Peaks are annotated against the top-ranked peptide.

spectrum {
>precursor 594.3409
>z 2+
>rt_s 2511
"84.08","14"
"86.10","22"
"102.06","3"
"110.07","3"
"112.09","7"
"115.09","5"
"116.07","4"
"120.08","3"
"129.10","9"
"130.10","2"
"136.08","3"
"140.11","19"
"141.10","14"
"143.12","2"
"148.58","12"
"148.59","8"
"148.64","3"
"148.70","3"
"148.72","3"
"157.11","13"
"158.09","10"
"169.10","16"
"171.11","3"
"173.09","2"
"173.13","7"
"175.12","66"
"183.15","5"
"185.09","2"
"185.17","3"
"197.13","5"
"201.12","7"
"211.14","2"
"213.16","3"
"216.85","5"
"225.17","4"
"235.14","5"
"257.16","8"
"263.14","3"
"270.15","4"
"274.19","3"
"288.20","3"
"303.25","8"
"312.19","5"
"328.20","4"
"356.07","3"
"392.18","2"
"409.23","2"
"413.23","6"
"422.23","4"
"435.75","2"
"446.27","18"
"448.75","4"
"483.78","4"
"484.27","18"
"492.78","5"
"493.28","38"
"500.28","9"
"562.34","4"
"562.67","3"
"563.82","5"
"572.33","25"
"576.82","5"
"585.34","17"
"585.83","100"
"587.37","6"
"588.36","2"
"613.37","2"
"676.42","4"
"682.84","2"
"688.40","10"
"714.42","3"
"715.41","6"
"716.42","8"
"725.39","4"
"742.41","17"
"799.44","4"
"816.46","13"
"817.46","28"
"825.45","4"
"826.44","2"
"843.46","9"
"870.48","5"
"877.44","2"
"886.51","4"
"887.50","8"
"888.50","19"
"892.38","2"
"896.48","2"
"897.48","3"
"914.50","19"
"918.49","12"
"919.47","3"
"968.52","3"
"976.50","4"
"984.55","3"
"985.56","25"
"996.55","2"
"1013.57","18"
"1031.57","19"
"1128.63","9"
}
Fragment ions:
585.83  p-NH3^2
175.12  y1
86.10  imm L/I
914.50  b8
1031.57  y9
446.27  y4
1013.57  b9
742.41  b6
585.34  p-H2O^2
157.11  y1-H2O
918.49  y8
158.09  y1-NH3
688.40  y6
500.28  b4
843.46  b7
257.16  y2-NH3
112.09  imm R-NH3
413.23  b7-H2O^2
825.45  b7-H2O
422.23  b7^2
886.51  a8
448.75  b8-H2O^2
799.44  y7-H2O
328.20  y3-NH3
725.39  b6-NH3
714.42  a6
274.19  y2
171.11  int. AV
102.06  imm E
996.55  b9-NH3
173.09  int. TA
613.37  b5
143.12  int. AV-CO
Best match: RLTELETAVR, probability 0.99
PTMs: none
Chemical formula: C50H90N16O17
Bond coverage: 8 of 9
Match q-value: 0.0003
Protein: Dynactin subunit 2 (DCTN2, Q13561)
Location: 230-239
Neutral mass: 1186.667 Da

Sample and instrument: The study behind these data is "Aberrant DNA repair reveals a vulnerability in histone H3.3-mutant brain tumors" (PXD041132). Sampled organism(s): Homo sapiens. The sample: strain: U2OS; material: cells (histone gel bands from total extract). Proteins were cut into peptides with trypsin. The peptide ions were fragmented by HCD; the mass spectrometer was Q Exactive HF.